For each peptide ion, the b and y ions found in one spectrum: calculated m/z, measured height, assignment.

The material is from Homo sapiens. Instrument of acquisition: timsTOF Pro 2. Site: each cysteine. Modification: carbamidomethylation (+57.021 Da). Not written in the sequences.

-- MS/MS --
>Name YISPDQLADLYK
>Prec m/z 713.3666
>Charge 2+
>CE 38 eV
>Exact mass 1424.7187
277.155: 0.280 = b2
310.176: 0.101 = y2
364.187: 0.449 = b3
423.260: 0.068 = y3
461.239: 0.042 = b4
538.287: 0.178 = y4
576.266: 0.121 = b5
609.324: 0.455 = y5
704.325: 0.096 = b6
722.408: 0.349 = y6
817.409: 0.047 = b7
850.467: 0.214 = y7
888.446: 0.010 = b8
965.494: 0.241 = y8
1003.473: 0.153 = b9
1062.547: 0.993 = y9
1116.557: 0.051 = b10
1149.579: 1.000 = y10
1262.663: 0.106 = y11
1279.620: 0.021 = b11

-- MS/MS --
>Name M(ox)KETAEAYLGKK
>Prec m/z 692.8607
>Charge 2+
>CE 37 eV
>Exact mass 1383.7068
276.138: 0.569 = b2
332.229: 0.667 = y3
405.180: 1.000 = b3
445.313: 0.496 = y4
506.228: 0.541 = b4
577.265: 0.569 = b5
608.377: 0.264 = y5
679.414: 0.516 = y6
706.308: 0.272 = b6
808.456: 0.366 = y7
879.493: 0.394 = y8
940.408: 0.329 = b8
980.541: 0.471 = y9
1053.492: 0.219 = b9
1109.584: 0.333 = y10

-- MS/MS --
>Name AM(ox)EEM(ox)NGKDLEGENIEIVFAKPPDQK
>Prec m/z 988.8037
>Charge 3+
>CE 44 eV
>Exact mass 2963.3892
275.171: 0.341 = y2
465.756: 0.856 = y8(2+)
487.251: 0.558 = y4
584.304: 1.000 = y5
692.895: 0.308 = y12(2+)
738.243: 0.515 = b6
783.436: 0.707 = y7
911.877: 0.365 = b16(2+)
930.504: 0.375 = y8
968.419: 0.221 = b17(2+)
1029.573: 0.692 = y9
1114.084: 0.495 = y20(2+)
1244.623: 0.481 = y22(2+)
1271.699: 0.562 = y11
1280.513: 0.053 = b11
1337.535: 0.058 = b12